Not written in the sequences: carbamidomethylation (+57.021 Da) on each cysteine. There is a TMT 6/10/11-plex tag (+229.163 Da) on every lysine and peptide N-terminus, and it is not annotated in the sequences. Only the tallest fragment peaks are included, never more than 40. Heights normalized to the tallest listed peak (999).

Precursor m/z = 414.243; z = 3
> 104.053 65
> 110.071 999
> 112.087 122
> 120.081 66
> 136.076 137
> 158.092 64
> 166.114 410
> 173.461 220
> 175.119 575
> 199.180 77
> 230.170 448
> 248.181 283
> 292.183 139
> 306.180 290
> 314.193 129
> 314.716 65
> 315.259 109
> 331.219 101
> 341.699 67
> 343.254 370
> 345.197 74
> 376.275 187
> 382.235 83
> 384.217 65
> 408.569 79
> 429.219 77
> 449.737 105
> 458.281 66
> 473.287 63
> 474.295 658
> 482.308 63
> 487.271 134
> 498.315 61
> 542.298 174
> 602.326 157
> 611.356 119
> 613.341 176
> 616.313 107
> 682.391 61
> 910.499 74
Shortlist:
1) HPFDALRR, probability 80%
Neutral mass: 1239.707 Da
Peak assignments:
ion	m/z
y(1)	175.119
y(2)	331.219
y(2)(2+)	166.114
b(3)	611.356
b(3)(2+)	306.180
b(6)	910.499
y(1)-NH3	158.092
y(2)-NH3	314.193
y(4)-NH3	498.315
y(5)-NH3	613.341
p-NH3(3+)	408.569
immonium H	110.071
immonium R-NH3	112.087
immonium F	120.081
cleaved tag	230.170

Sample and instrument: The sample was obtained from Homo sapiens. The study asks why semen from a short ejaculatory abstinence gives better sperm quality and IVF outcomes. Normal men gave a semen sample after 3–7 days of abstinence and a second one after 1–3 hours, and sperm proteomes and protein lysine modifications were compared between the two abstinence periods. The protease here was trypsin. Setup: Orbitrap Fusion, HCD.